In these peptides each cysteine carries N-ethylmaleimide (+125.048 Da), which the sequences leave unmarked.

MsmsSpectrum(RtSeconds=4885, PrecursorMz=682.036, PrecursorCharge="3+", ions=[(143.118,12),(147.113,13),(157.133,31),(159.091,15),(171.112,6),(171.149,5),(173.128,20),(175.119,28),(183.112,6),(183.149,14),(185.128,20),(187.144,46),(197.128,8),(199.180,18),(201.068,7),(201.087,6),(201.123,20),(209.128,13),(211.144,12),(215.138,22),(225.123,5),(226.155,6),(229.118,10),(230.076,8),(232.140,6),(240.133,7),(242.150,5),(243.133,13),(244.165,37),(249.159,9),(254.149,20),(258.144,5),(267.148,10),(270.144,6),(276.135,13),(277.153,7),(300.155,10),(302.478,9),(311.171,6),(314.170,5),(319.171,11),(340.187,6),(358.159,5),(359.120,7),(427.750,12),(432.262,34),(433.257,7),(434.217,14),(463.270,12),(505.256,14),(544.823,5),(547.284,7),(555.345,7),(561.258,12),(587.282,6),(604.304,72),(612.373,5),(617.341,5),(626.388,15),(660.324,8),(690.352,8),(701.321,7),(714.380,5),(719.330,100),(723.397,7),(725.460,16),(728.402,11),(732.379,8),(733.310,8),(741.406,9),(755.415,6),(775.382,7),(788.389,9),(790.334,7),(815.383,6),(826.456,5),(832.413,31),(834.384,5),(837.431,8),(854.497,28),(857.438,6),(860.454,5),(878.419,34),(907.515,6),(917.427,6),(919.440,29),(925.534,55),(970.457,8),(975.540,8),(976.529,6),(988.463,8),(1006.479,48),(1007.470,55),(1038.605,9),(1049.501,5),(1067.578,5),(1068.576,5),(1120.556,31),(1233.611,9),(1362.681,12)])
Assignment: AIEKLAVEALSSLDGDLSGR
Chance of being right: 99%
Could also be: none in contention
Chemical formula: C87H150N24O32
Bonds covered: 16 of 19
Protein: Creatine kinase B-type (Ckb, P07335)
Residues: 153-172
Taxon: Rattus norvegicus
Fragment ions: 175.119 y1, 232.140 y2, 319.171 y3, 547.284 y5, 604.304 y6, 719.330 y7, 832.413 y8, 919.440 y9, 1006.479 y10, 660.324 y13++, 185.128 b2, 314.170 b3, 555.345 b5, 626.388 b6, 725.460 b7, 854.497 b8, 427.750 b8++, 925.534 b9, 463.270 b9++, 587.282 y6-NH3, 701.321 y7-H2O, 815.383 y8-NH3, 988.463 y10-H2O, 907.515 b9-H2O, 157.133 a2, 143.118 AV-CO internal, 171.112 AV internal, 173.128 LS-CO internal, 183.112 LS-H2O internal, 201.087 EA internal, 201.123 LS internal, 215.138 IE-CO internal, 225.123 IE-H2O internal, 229.118 VE internal, 240.133 EK-H2O internal, 243.133 IE internal, 258.144 EK internal, 300.155 AVE internal

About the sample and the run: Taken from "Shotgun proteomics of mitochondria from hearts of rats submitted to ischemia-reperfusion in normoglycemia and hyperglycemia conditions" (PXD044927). Source organism: Rattus norvegicus. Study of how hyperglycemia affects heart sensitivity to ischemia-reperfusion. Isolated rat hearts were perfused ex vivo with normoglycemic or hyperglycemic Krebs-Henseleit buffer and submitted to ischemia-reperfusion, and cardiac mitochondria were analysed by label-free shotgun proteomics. Recorded for this sample: material: cardiac mitochondria; treatment: ex vivo ischemia-reperfusion; medium: hyperglycemic Krebs-Henseleit buffer. Proteins were proteolysed with trypsin. These spectra were measured on Q Exactive HF.